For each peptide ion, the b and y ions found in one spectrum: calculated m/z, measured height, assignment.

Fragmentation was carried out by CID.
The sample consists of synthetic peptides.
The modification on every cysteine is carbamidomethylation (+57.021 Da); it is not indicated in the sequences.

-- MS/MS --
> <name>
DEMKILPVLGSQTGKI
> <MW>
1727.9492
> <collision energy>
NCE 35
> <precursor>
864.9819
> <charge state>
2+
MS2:
260.197[2] y2
376.117[4] b3
418.266[2] y4
504.212[7] b4
617.296[26] b5
633.357[3] y6
677.427[9] y13++
690.378[13] y7
730.380[43] b6
742.947[25] y14++
799.435[6] b15++
803.462[12] y8
807.468[17] y15++
827.433[3] b7
902.531[2] y9
926.502[7] b8
999.583[100] y10
1039.586[12] b9
1096.607[3] b10
1112.667[56] y11
1183.639[1] b11
1225.751[25] y12
1311.698[4] b12
1353.846[2] y13
1412.745[2] b13
1469.767[2] b14

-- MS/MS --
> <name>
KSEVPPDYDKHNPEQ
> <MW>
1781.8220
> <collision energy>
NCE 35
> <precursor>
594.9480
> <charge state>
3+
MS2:
216.134[1] b2
373.172[13] y3
376.688[15] y6++
434.201[3] y7++
444.245[12] b4
487.215[6] y4
515.733[44] y8++
516.238[25] b9++
541.298[3] b5
573.247[3] y9++
580.285[3] b10++
621.773[2] y10++
624.274[3] y5
648.815[2] b11++
670.299[53] y11++
705.836[24] b12++
719.833[16] y12++
752.369[4] y6
753.378[28] b7
754.362[15] b13++
784.355[9] y13++
818.884[66] b14++
827.871[100] y14++
867.396[3] y7
1030.459[2] y8
1031.468[7] b9
1242.539[2] y10
1339.591[1] y11

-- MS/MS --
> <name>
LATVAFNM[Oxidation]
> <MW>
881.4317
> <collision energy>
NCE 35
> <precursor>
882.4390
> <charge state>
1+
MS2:
280.096[21] y2
385.245[4] b4
427.165[87] y3
456.282[14] b5
498.202[100] y4
597.270[37] y5
603.350[34] b6
698.318[56] y6
717.393[24] b7

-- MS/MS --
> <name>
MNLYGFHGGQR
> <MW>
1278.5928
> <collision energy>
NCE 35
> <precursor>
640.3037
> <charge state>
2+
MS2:
246.091[27] b2
277.643[2] y5++
303.178[2] y2
351.178[1] y6++
359.175[30] b3
360.199[9] y3
379.688[6] y7++
417.220[39] y4
461.220[23] y8++
517.762[50] y9++
522.238[5] b4
553.248[2] b10++
554.279[49] y5
574.783[28] y10++
579.260[6] b5
701.348[21] y6
726.328[5] b6
758.369[100] y7
863.387[21] b7
920.408[5] b8
921.433[68] y8
977.430[2] b9
1034.517[17] y9
1105.488[6] b10
1148.560[3] y10

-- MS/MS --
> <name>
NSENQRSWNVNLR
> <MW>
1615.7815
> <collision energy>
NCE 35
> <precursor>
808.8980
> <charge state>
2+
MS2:
288.203[4] y2
331.125[4] b3
402.246[11] y3
501.314[15] y4
522.789[7] y8++
573.226[7] b5
586.818[11] y9++
615.357[26] y5
643.839[100] y10++
665.300[4] b11++
708.361[7] y11++
721.842[7] b12++
729.327[22] b6
751.877[19] y12++
801.437[41] y6
816.359[4] b7
888.469[59] y7
1002.439[7] b8
1116.482[15] b9
1215.550[22] b10
1329.593[15] b11
1415.714[7] y11
1442.677[19] b12

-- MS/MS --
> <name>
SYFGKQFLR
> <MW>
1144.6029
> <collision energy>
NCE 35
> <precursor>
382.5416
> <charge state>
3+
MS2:
251.103[12] b2
374.727[9] y6++
435.271[2] y3
448.261[100] y7++
529.793[1] y8++